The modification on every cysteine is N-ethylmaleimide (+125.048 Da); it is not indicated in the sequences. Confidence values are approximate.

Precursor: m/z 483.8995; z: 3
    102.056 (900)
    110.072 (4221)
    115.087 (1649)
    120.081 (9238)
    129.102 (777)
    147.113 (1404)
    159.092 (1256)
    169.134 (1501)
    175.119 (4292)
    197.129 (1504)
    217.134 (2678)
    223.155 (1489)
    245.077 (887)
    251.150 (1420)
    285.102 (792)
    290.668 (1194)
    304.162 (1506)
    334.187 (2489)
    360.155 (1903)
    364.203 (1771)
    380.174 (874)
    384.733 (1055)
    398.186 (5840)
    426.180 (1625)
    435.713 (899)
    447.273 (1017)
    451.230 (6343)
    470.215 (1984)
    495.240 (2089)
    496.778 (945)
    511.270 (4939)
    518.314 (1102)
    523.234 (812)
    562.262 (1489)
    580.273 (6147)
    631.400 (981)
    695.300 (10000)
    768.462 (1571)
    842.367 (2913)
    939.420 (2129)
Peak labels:
mz,ion
102.06,immonium E
110.07,immonium H
120.08,immonium F
175.12,y1
197.13,b2-CH4SO
223.16,int(HI-CO)
245.08,int(DE)
251.15,int(HI)
285.10,int(M[+15.9949]H)
304.16,y2
334.19,b3-CH4SO
360.16,int(PFD)
380.17,b3-H2O
398.19,b3
435.71,b7 2+
447.27,b4-CH4SO
451.23,y3
470.22,y7 2+
495.24,int(M[+15.9949]HIP)
511.27,b4
562.26,y4-H2O
580.27,y4
695.30,y5
842.37,y6
939.42,y7
Match: LM[+15.9949]HIPFDEFER, secure, 99%
Modified residues: oxidation on M2; Chemical formula: C66H96N16O19S; Calculated monoisotopic mass: 1448.6758 Da; Precursor mass error: +0.6 ppm; Intensity explained: 79%; Bonds covered: 8 of 10; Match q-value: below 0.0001; Source protein: Dynein heavy chain, cytoplasmic (Dhc64C, P37276); Protein positions: 401-411; Species: Drosophila melanogaster; Neutral mass: 1448.677 Da; Order not shown by the fragments: L1-H3

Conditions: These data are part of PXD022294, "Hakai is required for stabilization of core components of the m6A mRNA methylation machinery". The sample comes from Drosophila melanogaster. Conditions of this sample: strain: S2R+; material: cells; genotype: control knockdown (lacZ dsRNA). The proteins had been digested by trypsin. These are HCD spectra acquired on Q Exactive Plus.